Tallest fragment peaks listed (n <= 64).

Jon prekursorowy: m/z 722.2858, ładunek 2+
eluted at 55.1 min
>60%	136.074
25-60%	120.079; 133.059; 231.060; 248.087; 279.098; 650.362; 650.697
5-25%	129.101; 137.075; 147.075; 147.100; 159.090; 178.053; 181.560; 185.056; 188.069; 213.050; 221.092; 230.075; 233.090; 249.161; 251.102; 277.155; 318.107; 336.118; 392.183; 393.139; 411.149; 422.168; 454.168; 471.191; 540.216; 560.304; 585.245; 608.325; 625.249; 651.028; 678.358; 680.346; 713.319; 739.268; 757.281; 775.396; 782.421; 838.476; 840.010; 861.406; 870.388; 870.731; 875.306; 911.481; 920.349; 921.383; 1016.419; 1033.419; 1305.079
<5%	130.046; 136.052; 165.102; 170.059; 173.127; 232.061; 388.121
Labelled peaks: {"133.059": "y(1) +N", "248.087": "y(2) +D", "411.149": "y(3) +Y", "221.092": "b(2) +YG", "336.118": "b(3) +D", "757.281": "b(7)", "920.349": "b(8) +Y", "1033.419": "b(9) +L", "230.075": "y(2)-H2O", "231.060": "y(2)-NH3", "393.139": "y(3)-H2O", "318.107": "b(3)-H2O", "739.268": "b(7)-H2O", "249.161": "internal YL-CO", "251.102": "internal DY-CO", "277.155": "internal YL", "279.098": "internal DY", "392.183": "internal LYD", "422.168": "internal YGSN", "136.074": "imm Y"}
Proposed sequence: YGDYGSNYLYDN
Confidence: 99%
Other contenders: none
Chemical formula: C65H82N14O24 | Calculated mass: 1442.5626 Da | Explained intensity: 50% | Cleavages seen: 7 of 11 | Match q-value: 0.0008 | Source protein: Histatin-1 (HTN1, P15515) | Protein positions: 46-57 | Organism: Homo sapiens | Stretches of unproven order: Y1-G2, Y4-N7

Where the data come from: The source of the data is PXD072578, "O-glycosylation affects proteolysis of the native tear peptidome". Sample species: Homo sapiens. Conditions of this sample: material: tear fluid; extract: endogenous peptides (10 kDa filtrate). There was no protease digestion in this experiment. Data were collected with HCD fragmentation on Orbitrap Eclipse.